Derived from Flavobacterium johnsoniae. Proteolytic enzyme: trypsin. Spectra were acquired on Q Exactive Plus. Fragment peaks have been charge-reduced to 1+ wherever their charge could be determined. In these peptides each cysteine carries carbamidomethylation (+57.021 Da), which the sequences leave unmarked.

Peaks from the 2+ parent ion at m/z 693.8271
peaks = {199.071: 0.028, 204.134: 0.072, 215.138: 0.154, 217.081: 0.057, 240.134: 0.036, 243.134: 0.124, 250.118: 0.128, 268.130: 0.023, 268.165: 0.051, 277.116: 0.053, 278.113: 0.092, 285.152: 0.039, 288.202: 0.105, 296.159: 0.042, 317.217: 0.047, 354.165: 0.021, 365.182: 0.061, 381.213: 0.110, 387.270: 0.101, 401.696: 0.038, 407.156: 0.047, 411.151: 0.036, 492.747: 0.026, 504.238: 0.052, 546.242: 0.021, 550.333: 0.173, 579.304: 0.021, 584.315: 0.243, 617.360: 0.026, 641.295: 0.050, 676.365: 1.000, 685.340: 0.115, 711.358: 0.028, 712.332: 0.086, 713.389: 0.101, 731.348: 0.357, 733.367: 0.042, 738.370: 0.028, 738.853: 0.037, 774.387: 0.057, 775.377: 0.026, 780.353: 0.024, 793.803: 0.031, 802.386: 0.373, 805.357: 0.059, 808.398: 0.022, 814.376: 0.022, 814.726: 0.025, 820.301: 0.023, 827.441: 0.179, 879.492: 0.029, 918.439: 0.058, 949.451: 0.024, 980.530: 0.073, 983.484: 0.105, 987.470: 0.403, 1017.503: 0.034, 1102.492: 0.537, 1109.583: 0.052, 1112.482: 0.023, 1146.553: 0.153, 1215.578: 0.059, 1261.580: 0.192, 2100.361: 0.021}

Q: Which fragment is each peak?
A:
mz,ion
288.202,y2+
387.270,y3+
550.333,y4+
713.389,y5+
827.441,y6+
987.470,y7+
1102.492,y8+
1215.578,y9+
285.152,b3+
268.130,b3-NH3+
820.301,b7-NH3+

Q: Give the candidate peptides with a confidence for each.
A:
#1 GNLDCNYYVLR	confident, 99%

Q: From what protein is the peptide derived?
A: Peptidase family M1 (SAMN05444388_110119, A0A1M5SSK7), residues 249 to 259.